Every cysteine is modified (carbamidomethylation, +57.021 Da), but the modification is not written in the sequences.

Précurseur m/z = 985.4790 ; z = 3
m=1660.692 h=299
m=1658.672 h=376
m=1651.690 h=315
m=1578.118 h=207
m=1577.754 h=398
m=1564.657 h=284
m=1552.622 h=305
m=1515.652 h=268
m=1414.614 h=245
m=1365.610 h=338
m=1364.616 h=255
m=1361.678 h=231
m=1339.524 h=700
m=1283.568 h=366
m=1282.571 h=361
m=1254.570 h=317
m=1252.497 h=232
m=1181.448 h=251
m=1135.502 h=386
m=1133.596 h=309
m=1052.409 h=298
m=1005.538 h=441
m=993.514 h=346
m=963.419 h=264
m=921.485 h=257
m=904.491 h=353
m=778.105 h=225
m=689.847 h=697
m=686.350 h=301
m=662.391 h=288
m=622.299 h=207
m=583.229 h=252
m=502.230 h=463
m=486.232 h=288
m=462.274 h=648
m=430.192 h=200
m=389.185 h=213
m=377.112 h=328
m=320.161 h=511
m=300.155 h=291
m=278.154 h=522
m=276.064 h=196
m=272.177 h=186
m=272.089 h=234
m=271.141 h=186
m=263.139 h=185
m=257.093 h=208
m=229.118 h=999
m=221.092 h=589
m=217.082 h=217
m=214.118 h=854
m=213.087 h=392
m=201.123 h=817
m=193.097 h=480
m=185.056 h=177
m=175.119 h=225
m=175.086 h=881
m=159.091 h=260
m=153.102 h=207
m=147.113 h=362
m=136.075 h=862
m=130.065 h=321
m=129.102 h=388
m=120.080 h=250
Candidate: DLAW[Oxidation]IALHGPM[Oxidation]GSPDPMQTNQSIAIMK - 0.60; alternatively DLAWIALHGPM[Oxidation]GSPDPM[Oxidation]QTNQSIAIMK - 0.20; alternatively DLAW[Oxidation]IALHGPMGSPDPM[Oxidation]QTNQSIAIMK - 0.15
Positional isomers that this scan does not fully resolve.
Observed mass: 2953.415 Da
Peak annotations, assuming the first:
129.102 → y1-H2O
147.113 → y1
159.091 → imm. W
201.123 → a2
229.118 → b2
278.154 → y2
300.155 → b3
462.274 → y4
502.230 → b4
662.391 → y6
686.350 → b6
904.491 → y8
993.514 → b9
1005.538 → y9
1133.596 → y10

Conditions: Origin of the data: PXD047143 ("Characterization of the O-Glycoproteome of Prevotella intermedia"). Biological source: Prevotella intermedia ATCC 25611 = DSM 20706. Recorded for this sample: strain: ATCC 25611. enzyme=trypsin. What were the spectra measured on? Orbitrap Fusion Lumos.